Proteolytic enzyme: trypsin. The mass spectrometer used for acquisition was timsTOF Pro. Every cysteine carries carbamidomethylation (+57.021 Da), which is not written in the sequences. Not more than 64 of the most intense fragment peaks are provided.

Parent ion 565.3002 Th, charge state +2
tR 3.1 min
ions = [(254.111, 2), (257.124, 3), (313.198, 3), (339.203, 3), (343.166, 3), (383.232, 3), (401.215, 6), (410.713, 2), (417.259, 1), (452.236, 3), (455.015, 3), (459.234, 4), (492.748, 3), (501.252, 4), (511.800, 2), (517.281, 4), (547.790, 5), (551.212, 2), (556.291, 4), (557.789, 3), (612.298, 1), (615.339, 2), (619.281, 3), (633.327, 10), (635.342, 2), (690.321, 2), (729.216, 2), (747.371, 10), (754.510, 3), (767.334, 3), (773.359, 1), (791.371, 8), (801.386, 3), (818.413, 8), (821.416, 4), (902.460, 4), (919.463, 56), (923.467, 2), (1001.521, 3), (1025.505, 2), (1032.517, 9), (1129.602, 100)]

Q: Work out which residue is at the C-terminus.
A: Lysine [K].

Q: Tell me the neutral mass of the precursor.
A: The m/z less the proton mass (1.00728), all multiplied by 2, is 1128.586 Da.

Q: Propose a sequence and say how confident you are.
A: PITANDTNRK, confident, 99%

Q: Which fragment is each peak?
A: 383.232 is b4+; 417.259 is y3+; 556.291 is p-H2O++; 612.298 is b6+; 633.327 is y5+; 747.371 is y6+; 801.386 is y7-NH3+; 818.413 is y7+; 919.463 is y8+; 1129.602 is p+

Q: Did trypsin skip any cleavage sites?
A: The peptide has 1, after R9.

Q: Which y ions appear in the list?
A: y3, y5, y6, y7 and y8.

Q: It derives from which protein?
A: fumarylacetoacetase (SAMN05444388_104173, A0A1M6V0W7), residues 2 to 11.